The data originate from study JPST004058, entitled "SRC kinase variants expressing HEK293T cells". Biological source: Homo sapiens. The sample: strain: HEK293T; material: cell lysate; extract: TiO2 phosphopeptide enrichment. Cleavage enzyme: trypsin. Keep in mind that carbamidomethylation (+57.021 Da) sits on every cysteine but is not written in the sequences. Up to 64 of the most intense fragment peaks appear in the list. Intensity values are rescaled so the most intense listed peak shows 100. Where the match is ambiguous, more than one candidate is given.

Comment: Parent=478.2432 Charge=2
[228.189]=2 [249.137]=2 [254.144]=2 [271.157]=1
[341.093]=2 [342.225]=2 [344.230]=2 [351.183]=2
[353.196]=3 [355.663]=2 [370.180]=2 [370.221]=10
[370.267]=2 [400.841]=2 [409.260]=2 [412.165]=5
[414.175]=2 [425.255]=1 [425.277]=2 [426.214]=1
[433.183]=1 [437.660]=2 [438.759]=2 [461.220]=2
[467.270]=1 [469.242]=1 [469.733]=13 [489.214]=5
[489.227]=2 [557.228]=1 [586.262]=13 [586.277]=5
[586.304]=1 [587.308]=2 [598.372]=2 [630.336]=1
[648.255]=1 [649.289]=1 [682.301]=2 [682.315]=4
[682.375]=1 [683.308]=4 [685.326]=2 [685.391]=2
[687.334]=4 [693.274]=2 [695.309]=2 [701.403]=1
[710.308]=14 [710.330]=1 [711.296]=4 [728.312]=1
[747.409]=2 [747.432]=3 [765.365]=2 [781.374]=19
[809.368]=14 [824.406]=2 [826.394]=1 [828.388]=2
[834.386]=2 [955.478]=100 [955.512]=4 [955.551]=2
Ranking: {"NRVPY(+79.97)VK": "99%"}
Modified residues: phosphorylation on Y5
Monoisotopic mass: 954.4688 Da
Precursor mass error: +3.2 ppm
Explained intensity: 67%
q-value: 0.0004
Order taken from the database: N1-R2
Annotated peaks:
955.48  parent+
781.37  a6+
809.37  b6+
710.31  b5+
469.73  parent-NH3++
586.26  y4+
370.22  b3+
489.21  y3+
353.20  b3-NH3+
682.30  a5+
685.33  y5+
824.41  y6-NH3+
693.27  b5-NH3+
342.23  a3+
469.24  parent-H2O++
467.27  b4+